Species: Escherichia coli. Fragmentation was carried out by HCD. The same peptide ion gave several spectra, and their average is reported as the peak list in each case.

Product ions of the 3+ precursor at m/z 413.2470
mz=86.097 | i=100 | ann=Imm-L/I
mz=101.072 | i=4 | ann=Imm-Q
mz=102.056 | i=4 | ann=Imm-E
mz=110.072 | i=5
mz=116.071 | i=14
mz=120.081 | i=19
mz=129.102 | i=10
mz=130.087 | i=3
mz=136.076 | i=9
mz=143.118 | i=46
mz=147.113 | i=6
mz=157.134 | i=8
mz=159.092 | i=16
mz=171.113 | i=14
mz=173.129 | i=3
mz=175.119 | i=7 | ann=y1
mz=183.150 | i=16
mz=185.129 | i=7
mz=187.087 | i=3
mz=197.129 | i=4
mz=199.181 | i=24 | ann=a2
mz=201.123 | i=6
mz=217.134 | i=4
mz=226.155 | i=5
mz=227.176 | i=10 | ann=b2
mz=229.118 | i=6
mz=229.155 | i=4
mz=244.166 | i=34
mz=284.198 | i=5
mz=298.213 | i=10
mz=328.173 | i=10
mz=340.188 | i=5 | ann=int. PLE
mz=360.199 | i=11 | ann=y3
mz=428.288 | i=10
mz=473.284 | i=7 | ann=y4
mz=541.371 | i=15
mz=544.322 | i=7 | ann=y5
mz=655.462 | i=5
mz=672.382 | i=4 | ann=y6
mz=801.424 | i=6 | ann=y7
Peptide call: LLPLEQAINAR, probability 99%
Modifications: none
Molecular formula: C55H96N16O16
Explained intensity: 39%
Cleavages seen: 7 of 10
Protein: Pyridoxal phosphate phosphatase YigL (yigL, P27848)
Location: 157-167
Stretches of unproven order: P3-L4, N9-A10